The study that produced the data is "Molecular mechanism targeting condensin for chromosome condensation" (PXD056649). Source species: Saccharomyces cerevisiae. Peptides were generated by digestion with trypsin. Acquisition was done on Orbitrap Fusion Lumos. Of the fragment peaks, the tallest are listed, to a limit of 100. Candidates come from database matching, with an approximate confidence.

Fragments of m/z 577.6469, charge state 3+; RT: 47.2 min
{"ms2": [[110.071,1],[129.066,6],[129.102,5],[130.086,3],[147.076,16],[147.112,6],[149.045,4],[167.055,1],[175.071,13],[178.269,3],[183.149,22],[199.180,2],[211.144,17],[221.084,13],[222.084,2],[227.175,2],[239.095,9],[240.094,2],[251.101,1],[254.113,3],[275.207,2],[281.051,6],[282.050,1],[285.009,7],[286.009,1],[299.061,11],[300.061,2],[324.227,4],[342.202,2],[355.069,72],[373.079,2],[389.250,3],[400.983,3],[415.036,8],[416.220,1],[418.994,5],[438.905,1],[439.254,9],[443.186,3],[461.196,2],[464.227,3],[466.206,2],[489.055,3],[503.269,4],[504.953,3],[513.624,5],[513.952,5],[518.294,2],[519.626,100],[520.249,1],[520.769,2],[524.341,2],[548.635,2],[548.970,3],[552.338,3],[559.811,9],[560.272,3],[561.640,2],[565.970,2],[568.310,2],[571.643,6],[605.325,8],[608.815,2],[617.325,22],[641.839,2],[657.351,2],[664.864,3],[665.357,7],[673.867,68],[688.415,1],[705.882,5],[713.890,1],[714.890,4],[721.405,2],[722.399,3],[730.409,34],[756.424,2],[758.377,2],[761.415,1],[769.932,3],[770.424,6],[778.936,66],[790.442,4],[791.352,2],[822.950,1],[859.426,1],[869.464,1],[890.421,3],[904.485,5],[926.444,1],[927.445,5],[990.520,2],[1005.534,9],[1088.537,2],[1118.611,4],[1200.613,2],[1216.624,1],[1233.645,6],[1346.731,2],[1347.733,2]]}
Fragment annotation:
| m/z | ion |
|---|---|
| 147.112 | y1+ |
| 275.207 | y2+ |
| 389.250 | y3+ |
| 518.294 | y4+ |
| 605.325 | y5+ |
| 790.442 | y6+ |
| 904.485 | y7+ |
| 1005.534 | y8+ |
| 503.269 | y8++ |
| 1118.611 | y9+ |
| 559.811 | y9++ |
| 1233.645 | y10+ |
| 617.325 | y10++ |
| 1346.731 | y11+ |
| 673.867 | y11++ |
| 730.409 | y12++ |
| 778.936 | y13++ |
| 519.626 | y13+++ |
| 548.635 | y14+++ |
| 175.071 | b2+ |
| 129.102 | y1-H2O+ |
| 130.086 | y1-NH3+ |
| 1216.624 | y10-NH3+ |
| 608.815 | y10-NH3++ |
| 664.864 | y11-H2O++ |
| 665.357 | y11-NH3++ |
| 721.405 | y12-H2O++ |
| 769.932 | y13-H2O++ |
| 770.424 | y13-NH3++ |
| 254.113 | b3-H2O+ |
| 147.076 | a2+ |
| 571.643 | precursor-H2O+++ |
| 183.149 | int PL-CO |
| 199.180 | int LL-CO |
| 211.144 | int PL |
| 227.175 | int LL |
| 324.227 | int PLL |
| 342.202 | int LLD |
| 439.254 | int PLLD |
| 552.338 | int PLLDI |
| 548.970 | y14+++ iso1 |
| 1347.733 | y11+ iso1 |
Putative peptide: SSPLLDITNK(cam)SENKK
Reliability: good, 90%
Alternative assignments: none close
Elemental formula: C73H127N21O27 | Calculated monoisotopic mass: 1729.9210 Da | Precursor error: -1.2 ppm | Intensity explained: 67% | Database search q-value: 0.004